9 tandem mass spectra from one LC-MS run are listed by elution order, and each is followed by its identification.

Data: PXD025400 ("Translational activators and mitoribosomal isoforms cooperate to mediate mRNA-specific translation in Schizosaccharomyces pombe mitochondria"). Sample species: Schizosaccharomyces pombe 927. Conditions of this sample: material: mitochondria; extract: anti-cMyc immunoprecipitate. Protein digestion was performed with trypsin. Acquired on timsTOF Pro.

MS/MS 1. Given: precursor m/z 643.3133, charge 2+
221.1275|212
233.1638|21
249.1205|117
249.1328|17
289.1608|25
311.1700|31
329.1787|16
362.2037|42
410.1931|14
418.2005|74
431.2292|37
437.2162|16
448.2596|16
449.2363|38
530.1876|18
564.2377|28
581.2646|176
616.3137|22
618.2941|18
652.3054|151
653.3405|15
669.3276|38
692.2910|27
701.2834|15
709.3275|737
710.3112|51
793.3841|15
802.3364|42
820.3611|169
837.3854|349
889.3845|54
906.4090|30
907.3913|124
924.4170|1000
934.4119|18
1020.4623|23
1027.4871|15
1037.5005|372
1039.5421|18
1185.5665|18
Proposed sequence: TFISQGAYENR
Probability correct: 99%
Intensity explained: 90%; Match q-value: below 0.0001
Interpreted peaks:
- y2, 289.1608
- y3, 418.2005
- y4, 581.2646
- y5, 652.3054
- y6, 709.3275
- y7, 837.3854
- y8, 924.4170
- y9, 1037.5005
- b2, 249.1205
- b3, 362.2037
- b4, 449.2363
- y4-NH3, 564.2377
- y6-NH3, 692.2910
- y7-NH3, 820.3611
- y7-H2O²⁺, 410.1931
- y8-H2O, 906.4090
- y8-NH3, 907.3913
- y9-NH3, 1020.4623
- b4-H2O, 431.2292
- b6-H2O, 616.3137
- a2, 221.1275
- ISQ-H2O internal, 311.1700
- ISQ internal, 329.1787

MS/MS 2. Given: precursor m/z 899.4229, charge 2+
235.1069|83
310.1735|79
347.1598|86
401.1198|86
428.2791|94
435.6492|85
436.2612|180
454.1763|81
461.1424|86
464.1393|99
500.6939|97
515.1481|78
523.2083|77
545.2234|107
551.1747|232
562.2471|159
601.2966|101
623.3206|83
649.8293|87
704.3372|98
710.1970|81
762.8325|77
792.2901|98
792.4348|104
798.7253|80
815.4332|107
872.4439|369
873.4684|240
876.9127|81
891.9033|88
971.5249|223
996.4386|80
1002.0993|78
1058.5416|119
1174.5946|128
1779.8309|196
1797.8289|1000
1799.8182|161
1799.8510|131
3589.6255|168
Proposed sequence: LYDSM[+15.9949]NSVGDGSQALPK
Probability correct: 90%
Intensity explained: 36%; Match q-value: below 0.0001
Interpreted peaks:
- y4, 428.2791
- y8, 815.4332
- y9, 872.4439
- y10, 971.5249
- y11, 1058.5416
- b5-CH4SO, 562.2471
- precursor, 1797.8289

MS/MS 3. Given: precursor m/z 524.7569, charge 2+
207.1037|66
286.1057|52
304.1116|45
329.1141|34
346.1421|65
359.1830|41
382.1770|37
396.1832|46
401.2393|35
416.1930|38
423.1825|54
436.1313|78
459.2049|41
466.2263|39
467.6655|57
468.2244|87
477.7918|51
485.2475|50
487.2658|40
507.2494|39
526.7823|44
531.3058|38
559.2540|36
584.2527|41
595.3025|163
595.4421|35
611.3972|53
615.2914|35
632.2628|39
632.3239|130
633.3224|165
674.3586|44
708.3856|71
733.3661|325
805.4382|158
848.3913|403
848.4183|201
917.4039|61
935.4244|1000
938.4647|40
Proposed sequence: ISDTFFYR
Probability correct: 99%
Intensity explained: 56%; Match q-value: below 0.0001
Interpreted peaks:
- y3, 485.2475
- y4, 632.3239
- y5, 733.3661
- y6, 848.3913
- y7, 935.4244
- y7²⁺, 468.2244
- y4-NH3, 615.2914
- y6-NH3²⁺, 416.1930
- y7-H2O, 917.4039
- y7-H2O²⁺, 459.2049
- SDT-H2O internal, 286.1057
- SDT internal, 304.1116
- TFFY internal, 559.2540

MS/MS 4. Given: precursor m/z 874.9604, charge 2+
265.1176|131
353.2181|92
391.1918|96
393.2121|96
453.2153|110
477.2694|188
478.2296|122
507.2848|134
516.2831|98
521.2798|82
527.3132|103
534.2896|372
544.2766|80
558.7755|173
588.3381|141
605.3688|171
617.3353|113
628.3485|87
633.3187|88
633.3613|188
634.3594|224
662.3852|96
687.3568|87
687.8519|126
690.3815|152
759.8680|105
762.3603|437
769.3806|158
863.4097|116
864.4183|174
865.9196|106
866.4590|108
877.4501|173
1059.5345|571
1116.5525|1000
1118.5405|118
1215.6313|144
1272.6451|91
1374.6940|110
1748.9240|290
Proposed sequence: VLYTGVGPVTETDIER
Probability correct: 99%
Intensity explained: 61%; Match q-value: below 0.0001
Interpreted peaks:
- y5, 633.3187
- y6, 762.3603
- y7, 863.4097
- y9, 1059.5345
- y10, 1116.5525
- y10²⁺, 558.7755
- y11, 1215.6313
- y12, 1272.6451
- y13²⁺, 687.3568
- b4, 477.2694
- b5, 534.2896
- b6, 633.3613
- b7, 690.3815
- y14-H2O²⁺, 759.8680
- b5-H2O, 516.2831
- a6, 605.3688
- a7, 662.3852
- YT internal, 265.1176
- VGPV internal, 353.2181

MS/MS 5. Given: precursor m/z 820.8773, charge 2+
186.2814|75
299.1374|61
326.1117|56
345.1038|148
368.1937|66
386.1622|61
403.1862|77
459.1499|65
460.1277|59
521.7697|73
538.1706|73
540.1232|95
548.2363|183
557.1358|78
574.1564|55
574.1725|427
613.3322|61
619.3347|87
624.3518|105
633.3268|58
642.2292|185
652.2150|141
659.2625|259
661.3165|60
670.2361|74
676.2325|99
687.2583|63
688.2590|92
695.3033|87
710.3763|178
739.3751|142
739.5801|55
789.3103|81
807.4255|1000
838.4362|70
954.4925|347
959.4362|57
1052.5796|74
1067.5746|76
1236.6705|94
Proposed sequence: NDNDDIFPGTYEIK
Probability correct: 90%
Intensity explained: 58%; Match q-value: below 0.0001
Interpreted peaks:
- y6, 710.3763
- y7, 807.4255
- y8, 954.4925
- y9, 1067.5746
- b4, 459.1499
- b5, 574.1725
- b6, 687.2583
- b3-H2O, 326.1117
- b6-NH3, 670.2361
- a6, 659.2625
- DND internal, 345.1038
- DNDD internal, 460.1277
- PGTYE internal, 548.2363
- PGTYEI internal, 661.3165

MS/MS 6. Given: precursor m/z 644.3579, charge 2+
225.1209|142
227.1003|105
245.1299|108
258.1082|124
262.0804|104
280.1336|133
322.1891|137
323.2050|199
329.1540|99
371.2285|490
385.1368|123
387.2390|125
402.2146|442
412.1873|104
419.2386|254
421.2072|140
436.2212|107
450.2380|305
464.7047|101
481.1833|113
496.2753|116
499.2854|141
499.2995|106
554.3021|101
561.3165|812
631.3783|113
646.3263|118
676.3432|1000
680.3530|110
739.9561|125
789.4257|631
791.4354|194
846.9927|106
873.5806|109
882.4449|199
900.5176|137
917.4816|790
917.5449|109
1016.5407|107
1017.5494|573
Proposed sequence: SAIVQIDAAPFR
Probability correct: 99%
Intensity explained: 58%; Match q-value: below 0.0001
Interpreted peaks:
- y2, 322.1891
- y3, 419.2386
- y5, 561.3165
- y6, 676.3432
- y7, 789.4257
- y8, 917.4816
- y9, 1016.5407
- b4, 371.2285
- b5, 499.2854
- y3-NH3, 402.2146
- y8-H2O²⁺, 450.2380
- PF internal, 245.1299
- DAA internal, 258.1082

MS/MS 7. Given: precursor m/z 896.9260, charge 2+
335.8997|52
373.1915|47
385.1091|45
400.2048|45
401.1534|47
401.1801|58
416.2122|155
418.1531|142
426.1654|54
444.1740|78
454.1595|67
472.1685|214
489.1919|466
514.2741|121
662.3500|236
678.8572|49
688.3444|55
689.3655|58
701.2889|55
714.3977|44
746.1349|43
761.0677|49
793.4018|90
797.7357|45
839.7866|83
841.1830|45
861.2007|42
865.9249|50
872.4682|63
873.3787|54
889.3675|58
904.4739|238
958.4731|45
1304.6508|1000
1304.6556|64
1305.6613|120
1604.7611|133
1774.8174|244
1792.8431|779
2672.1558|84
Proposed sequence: STDNAPM[+15.9949]GVLEFVDGPK
Probability correct: 90%
Intensity explained: 47%; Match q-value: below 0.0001
Interpreted peaks:
- y4, 416.2122
- y6, 662.3500
- y8, 904.4739
- y12, 1304.6556
- y13²⁺, 688.3444
- y15, 1604.7611
- b4, 418.1531
- b5, 489.1919
- b9, 889.3675
- b5-NH3, 472.1685
- precursor, 1792.8431

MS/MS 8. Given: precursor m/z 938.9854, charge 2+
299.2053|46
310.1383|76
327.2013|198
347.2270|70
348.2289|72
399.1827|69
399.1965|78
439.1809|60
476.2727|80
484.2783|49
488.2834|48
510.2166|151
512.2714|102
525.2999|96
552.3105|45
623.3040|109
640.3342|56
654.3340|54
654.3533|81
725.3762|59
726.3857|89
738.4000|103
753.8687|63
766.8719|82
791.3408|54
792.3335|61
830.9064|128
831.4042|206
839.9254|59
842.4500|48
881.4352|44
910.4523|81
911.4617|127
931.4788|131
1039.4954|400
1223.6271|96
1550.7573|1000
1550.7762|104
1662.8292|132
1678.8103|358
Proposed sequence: VVQPTEAIEGDVYESLK
Probability correct: 99%
Intensity explained: 65%; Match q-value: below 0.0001
Interpreted peaks:
- y3, 347.2270
- y4, 476.2727
- y6, 738.4000
- y8, 910.4523
- y9, 1039.4954
- y11, 1223.6271
- y14, 1550.7573
- y15, 1678.8103
- y15²⁺, 839.9254
- b3, 327.2013
- b5, 525.2999
- b6, 654.3533
- b7, 725.3762
- y14-H2O²⁺, 766.8719
- y15-H2O²⁺, 830.9064
- y15-NH3²⁺, 831.4042
- a3, 299.2053
- PTEAI internal, 512.2714

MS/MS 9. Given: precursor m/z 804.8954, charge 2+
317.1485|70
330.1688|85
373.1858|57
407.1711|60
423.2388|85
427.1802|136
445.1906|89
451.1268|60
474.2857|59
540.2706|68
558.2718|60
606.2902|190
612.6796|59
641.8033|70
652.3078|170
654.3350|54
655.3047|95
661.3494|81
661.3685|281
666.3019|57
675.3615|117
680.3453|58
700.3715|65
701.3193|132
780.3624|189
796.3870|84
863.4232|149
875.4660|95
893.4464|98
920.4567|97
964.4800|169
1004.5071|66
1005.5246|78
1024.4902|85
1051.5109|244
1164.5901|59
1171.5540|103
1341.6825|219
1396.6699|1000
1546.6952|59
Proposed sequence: DLSELSTSDPIFER
Probability correct: 90%
Intensity explained: 28%; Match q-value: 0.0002
Interpreted peaks:
- y5, 661.3685
- y7, 863.4232
- y8, 964.4800
- y9, 1051.5109
- y10, 1164.5901
- b4, 445.1906
- b5, 558.2718
- b4-H2O, 427.1802
- b5-H2O, 540.2706
- precursor-NH3²⁺, 796.3870
- LSE internal, 330.1688